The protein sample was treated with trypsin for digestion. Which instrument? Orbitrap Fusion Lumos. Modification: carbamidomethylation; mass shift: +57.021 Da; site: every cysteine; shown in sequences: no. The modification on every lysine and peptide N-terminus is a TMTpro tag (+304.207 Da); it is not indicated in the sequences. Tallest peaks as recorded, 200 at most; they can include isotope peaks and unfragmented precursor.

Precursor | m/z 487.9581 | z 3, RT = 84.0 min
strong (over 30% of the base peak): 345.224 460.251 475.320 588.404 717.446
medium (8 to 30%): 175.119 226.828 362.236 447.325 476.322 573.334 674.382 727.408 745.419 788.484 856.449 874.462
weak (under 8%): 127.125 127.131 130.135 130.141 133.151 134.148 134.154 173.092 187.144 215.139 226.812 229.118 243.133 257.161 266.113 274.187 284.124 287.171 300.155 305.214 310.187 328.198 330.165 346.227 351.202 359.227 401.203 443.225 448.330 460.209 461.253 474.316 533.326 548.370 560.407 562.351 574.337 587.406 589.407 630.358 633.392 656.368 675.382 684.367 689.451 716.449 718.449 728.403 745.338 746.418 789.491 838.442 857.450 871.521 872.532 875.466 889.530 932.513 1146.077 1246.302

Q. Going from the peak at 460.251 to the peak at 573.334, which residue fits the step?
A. Peak-to-peak difference 113.083; matches leucine or isoleucine (L/I), residue mass 113.084.

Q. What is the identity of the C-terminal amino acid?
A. R = arginine.

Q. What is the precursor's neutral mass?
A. It is 1460.852 Da, since (m/z − 1.00728) × 3 gives that value.

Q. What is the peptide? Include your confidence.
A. GLIEATLDAVR, 99%

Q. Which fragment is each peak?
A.
mz,ion
127.125,reporter
127.131,reporter
130.135,reporter
130.141,reporter
133.151,reporter
134.148,reporter
134.154,reporter
173.092,internal-AT
175.119,y1
187.144,internal-TL-CO
215.139,internal-TL
229.118,internal-LD
243.133,internal-IE
257.161,y2-NH3
274.187,y2
287.171,y5++
300.155,internal-LDA
305.214,tag ion
328.198,y3-NH3
330.165,internal-TLD
345.224,y3
346.227,y3 isotope
362.236,b1
401.203,internal-ATLD
443.225,y4-NH3
447.325,a2
448.330,a2 isotope
460.251,y4
461.253,y4 isotope
475.320,b2
476.322,b2 isotope
560.407,a3
573.334,y5
574.337,y5 isotope
588.404,b3
589.407,b3 isotope
656.368,y6-H2O
674.382,y6
675.382,y6 isotope
689.451,a4
717.446,b4
718.449,b4 isotope
727.408,y7-H2O
745.419,y7
746.418,y7 isotope
788.484,b5
789.491,b5 isotope
856.449,y8-H2O
857.450,y8-H2O isotope
871.521,b6-H2O
872.532,b6-H2O isotope
874.462,y8
875.466,y8 isotope
889.530,b6

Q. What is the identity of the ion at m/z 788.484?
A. The peak at m/z 788.484 belongs to b5, i.e. the first 5 residues (GLIEA), charge 1+.

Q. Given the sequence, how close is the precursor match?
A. Calc. m/z 487.9581, error +0.1 ppm.

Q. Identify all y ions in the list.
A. y1, y2, y3, y4, y5, y6, y7 and y8.

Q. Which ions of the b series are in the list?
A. b1, b2, b3, b4, b5 and b6.